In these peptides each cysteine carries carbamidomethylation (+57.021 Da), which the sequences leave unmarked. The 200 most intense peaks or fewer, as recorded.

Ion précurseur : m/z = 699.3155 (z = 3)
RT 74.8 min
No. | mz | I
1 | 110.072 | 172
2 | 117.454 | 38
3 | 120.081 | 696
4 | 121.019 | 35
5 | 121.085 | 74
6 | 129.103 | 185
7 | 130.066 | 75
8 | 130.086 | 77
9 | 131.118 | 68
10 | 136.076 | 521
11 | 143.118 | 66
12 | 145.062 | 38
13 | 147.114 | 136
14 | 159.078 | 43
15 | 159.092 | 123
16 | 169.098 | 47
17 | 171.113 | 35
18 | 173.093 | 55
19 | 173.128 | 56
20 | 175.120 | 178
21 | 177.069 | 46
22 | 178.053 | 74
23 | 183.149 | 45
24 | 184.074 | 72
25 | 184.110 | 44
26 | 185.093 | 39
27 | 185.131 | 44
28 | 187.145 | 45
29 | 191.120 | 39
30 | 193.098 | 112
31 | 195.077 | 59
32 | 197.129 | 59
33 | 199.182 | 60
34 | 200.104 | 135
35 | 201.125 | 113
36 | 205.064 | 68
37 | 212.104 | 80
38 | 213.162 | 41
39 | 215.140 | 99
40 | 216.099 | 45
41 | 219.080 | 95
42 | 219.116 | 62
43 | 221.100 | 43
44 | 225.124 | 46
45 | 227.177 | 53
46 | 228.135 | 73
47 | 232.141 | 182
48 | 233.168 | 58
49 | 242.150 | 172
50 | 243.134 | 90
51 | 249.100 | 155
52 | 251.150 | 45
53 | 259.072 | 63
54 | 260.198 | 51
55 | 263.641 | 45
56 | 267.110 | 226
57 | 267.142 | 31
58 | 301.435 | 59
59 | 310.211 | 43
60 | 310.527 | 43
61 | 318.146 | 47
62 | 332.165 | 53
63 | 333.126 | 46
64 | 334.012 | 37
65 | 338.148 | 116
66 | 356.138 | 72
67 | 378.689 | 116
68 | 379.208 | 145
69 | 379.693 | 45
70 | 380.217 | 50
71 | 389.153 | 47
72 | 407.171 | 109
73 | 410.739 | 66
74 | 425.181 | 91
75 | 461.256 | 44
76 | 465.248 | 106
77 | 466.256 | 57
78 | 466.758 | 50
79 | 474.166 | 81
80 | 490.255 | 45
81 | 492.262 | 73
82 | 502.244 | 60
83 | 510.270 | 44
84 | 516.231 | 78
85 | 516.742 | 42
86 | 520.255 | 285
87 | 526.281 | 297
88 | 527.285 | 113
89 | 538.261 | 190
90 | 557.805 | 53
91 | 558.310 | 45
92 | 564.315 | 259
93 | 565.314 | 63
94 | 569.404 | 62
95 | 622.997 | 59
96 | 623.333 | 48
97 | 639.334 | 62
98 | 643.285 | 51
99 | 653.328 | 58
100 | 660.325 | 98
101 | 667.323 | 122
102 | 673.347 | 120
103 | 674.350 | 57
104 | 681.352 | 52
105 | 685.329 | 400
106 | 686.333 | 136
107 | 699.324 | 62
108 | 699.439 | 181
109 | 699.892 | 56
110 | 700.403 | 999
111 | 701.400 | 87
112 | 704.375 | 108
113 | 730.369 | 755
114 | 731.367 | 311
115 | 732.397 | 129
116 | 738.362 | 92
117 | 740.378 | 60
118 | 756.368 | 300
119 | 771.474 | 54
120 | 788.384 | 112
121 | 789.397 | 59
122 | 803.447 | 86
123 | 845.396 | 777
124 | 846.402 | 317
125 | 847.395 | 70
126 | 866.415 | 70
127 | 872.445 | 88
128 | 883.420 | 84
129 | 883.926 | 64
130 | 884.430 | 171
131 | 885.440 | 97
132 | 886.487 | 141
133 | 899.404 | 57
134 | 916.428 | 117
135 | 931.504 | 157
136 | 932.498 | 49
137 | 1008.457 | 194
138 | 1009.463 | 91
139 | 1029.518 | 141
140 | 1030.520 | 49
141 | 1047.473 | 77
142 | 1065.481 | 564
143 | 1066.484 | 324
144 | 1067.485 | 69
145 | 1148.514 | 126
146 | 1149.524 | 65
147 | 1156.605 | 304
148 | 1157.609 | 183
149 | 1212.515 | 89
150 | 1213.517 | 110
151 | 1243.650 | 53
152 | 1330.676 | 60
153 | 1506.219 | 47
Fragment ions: y1 = 175.120, y2 = 232.141, y3 = 379.208, y4 = 526.281, y4 2+ = 263.641, y5 = 673.347, y6 = 730.369, y7 = 845.396, y8 = 1008.457, y9 = 1065.481, y10 = 1212.515, b2 = 267.110, b3 = 338.148, b4 = 425.181, b5 = 538.261, b6 = 685.329, b7 = 756.368, b7 2+ = 378.689, b8 = 884.430, b9 2+ = 516.231, y9-H2O = 1047.473, y10-CH4SO = 1148.514, b2-H2O = 249.100, b4-H2O = 407.171, b5-H2O = 520.255, b6-H2O = 667.323, b7-H2O = 738.362, b8-H2O = 866.415, a5 = 510.270, AS internal = 159.078, SI-CO internal = 173.128, M[+15.9949]G-CO internal = 177.069, AQ internal = 200.104, SI internal = 201.125, M[+15.9949]G internal = 205.064, QM[+15.9949]G internal = 333.126, imm. H = 110.072, imm. F = 120.081, imm. Y = 136.076, imm. F isotope = 121.085, y4 isotope = 527.285, y5 isotope = 674.350, b6 isotope = 686.333, y6 isotope = 731.367, y7 isotope = 846.402, b8 isotope = 885.440, y8 isotope = 1009.463, y9 isotope = 1066.484, y9 2nd isotope = 1067.485, y10-CH4SO isotope = 1149.524, y10 isotope = 1213.517
ID: EHASIFAQM[+15.9949]GYDGFFFGR
Certainty: almost certain, 99%
Other possibilities: -
Modifications: oxidation on M9 | Calculated monoisotopic mass: 2094.9258 Da | Precursor mass error: -0.5 ppm | Bonds covered: 16 of 17 | Protein: Alpha-mannosidase (man2b1, A0A8M2BH83) | Residues: 184-201 | Residues whose order the peaks leave open: E1-H2

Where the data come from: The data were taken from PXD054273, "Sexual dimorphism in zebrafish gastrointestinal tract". Species sampled: Danio rerio. The sample: material: gastrointestinal tract. enzyme=trypsin. MS2 spectra: HCD, acquired on Q Exactive HF.